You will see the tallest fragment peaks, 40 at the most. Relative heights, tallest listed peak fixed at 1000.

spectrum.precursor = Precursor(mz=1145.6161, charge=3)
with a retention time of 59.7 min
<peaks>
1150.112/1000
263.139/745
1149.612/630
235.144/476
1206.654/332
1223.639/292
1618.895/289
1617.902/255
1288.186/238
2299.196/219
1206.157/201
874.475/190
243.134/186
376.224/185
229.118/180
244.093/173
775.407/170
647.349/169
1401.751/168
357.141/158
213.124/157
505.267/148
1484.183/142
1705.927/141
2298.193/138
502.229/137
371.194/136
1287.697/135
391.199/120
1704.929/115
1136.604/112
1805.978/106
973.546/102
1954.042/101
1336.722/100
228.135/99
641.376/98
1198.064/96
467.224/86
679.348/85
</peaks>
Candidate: YVIEQGGLYLPTFFTSPK[Carbamidomethyl]ISYVVQGTGISGR
Confidence: 0.75
Peak labels:
<peaks>
1150.112/1000 b20++
263.139/745 b2+
1149.612/630 ?
235.144/476 a2+
1206.654/332 y22++
1223.639/292 y12+
1618.895/289 y15+
1617.902/255 ?
1288.186/238 y23++
2299.196/219 b20+
1206.157/201 ?
874.475/190 y9+
243.134/186 internal IE
376.224/185 b3+
229.118/180 ?
244.093/173 ?
775.407/170 y8+
647.349/169 y7+
1401.751/168 y26++
357.141/158 ?
213.124/157 ?
505.267/148 b4+
1484.183/142 ?
1705.927/141 y16+
2298.193/138 ?
502.229/137 ?
371.194/136 internal IEQ
1287.697/135 ?
391.199/120 internal GGLY
1704.929/115 ?
1136.604/112 b10+
1805.978/106 ?
973.546/102 y10+
1954.042/101 y18+
1336.722/100 y13+
228.135/99 internal VQ
641.376/98 ?
1198.064/96 ?
467.224/86 ?
679.348/85 ?
</peaks>

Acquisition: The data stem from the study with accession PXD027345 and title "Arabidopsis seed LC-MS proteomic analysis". Sample species: Arabidopsis thaliana. Protease for the digest: trypsin. Mass spectrometer: Q Exactive HF. Fragmentation method: HCD.